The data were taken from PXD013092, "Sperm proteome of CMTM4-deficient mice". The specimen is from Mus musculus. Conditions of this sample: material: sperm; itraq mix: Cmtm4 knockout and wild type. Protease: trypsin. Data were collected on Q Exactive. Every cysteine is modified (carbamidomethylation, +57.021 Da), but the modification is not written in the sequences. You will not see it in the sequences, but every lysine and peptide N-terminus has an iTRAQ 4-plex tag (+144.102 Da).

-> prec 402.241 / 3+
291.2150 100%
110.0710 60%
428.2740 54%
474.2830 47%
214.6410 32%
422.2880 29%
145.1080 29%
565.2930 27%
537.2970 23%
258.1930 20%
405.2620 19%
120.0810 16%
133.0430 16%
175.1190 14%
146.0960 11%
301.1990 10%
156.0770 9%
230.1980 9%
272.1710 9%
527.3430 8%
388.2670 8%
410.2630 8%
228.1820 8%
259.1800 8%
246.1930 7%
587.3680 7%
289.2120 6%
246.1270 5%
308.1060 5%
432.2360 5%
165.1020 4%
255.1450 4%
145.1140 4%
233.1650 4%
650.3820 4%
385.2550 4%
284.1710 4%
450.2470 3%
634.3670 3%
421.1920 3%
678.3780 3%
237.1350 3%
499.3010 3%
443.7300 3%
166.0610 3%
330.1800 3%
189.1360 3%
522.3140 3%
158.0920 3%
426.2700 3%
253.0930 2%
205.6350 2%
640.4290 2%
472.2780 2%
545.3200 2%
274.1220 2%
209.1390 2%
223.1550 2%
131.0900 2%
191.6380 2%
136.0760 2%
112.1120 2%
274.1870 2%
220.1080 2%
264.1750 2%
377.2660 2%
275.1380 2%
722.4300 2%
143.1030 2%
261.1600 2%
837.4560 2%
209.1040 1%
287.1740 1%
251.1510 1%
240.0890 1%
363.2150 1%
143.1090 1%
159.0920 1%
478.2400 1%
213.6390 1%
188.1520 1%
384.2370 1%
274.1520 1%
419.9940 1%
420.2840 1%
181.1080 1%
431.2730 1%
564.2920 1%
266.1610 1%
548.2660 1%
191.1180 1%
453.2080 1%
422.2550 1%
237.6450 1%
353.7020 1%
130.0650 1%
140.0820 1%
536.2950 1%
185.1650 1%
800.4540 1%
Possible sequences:
1) IFCLVHK	99%
Mods: only the fixed ones
Elemental formula: C51[13C]6H93N13[15N]2O11S
Matched intensity: 61%
Bond coverage: 6 of 6
Measured neutral mass: 1203.701 Da
Residues whose order the peaks leave open: none
Peak labels: 291.2150 y1 | 428.2740 y2 | 214.6410 y2^2 | 527.3430 y3 | 264.1750 y3^2 | 640.4290 y4 | 800.4540 y5 | 258.1930 b1 | 405.2620 b2 | 565.2930 b3 | 678.3780 b4 | 274.1870 y1-NH3 | 410.2630 y2-H2O | 230.1980 a1 | 377.2660 a2 | 537.2970 a3 | 650.3820 a4 | 209.1390 int(VH-CO) | 237.1350 int(VH) | 246.1270 int(CL-CO) | 274.1220 int(CL) | 308.1060 int(FC) | 421.1920 int(FCL) | 110.0710 immonium H | 120.0810 immonium F | 133.0430 immonium C(cam) | 145.1080 cleaved tag